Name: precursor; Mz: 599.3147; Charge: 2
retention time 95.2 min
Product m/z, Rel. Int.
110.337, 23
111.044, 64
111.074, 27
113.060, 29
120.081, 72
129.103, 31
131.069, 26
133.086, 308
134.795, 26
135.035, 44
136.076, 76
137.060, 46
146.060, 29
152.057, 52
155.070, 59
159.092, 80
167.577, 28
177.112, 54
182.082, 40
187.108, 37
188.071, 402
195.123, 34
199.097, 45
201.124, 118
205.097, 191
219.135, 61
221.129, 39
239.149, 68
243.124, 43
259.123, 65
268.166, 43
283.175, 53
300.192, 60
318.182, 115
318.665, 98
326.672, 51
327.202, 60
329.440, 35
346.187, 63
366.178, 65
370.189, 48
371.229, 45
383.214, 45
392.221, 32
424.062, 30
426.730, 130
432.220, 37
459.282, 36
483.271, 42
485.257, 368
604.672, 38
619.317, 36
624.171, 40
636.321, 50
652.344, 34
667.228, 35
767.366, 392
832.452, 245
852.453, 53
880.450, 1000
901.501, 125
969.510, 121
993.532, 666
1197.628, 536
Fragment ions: 159.092 imm. W, 201.124 a2+, 205.097 y1+, 318.182 y2+, 318.665 b5++, 366.178 b3+, 485.257 y7++, 636.321 b5+, 767.366 b6+, 832.452 y6+, 852.453 a7+, 880.450 b7+, 969.510 y7+, 993.532 b8+, 1197.628 precursor+
Suggested sequence: DLHNRMLLW (confidence 0.99)
Calculated mass: 1196.6124 Da
Mass error: +2.0 ppm
Share of listed intensity explained: 58%
Backbone bonds with an ion: 6 of 8
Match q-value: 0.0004
Protein match: Poly [ADP-ribose] polymerase 2 (PARP2, Q9UGN5)
Location: 419-427

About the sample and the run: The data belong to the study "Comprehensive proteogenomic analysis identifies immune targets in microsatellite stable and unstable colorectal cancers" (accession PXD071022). Source species: Homo sapiens. Keep in mind that nobody digested this sample with a protease before measuring it. For these measurements the instrument was Orbitrap Ascend.